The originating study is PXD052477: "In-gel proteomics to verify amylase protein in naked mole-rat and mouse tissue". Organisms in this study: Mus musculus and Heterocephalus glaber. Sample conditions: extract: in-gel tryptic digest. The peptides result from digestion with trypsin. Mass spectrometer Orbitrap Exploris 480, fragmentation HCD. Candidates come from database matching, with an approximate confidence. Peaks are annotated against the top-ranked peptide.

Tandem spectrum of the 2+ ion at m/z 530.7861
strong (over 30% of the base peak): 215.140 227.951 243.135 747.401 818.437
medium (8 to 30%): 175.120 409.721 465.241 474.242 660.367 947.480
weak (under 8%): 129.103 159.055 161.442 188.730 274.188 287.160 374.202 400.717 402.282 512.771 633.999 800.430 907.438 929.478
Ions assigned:
* 175.12 = y1
* 215.14 = a2
* 243.14 = b2
* 274.19 = y2
* 374.20 = y6²⁺
* 400.72 = y7-H2O²⁺
* 402.28 = y3
* 409.72 = y7²⁺
* 465.24 = y8-H2O²⁺
* 474.24 = y8²⁺
* 660.37 = y5
* 747.40 = y6
* 800.43 = y7-H2O
* 818.44 = y7
* 929.48 = y8-H2O
* 947.48 = y8
Assignment: LEASEEKVR (99%)
Modified residues: none; Chemical formula: C44H77N13O17; Explained intensity: 86%; Order not fixed by the main ion series: none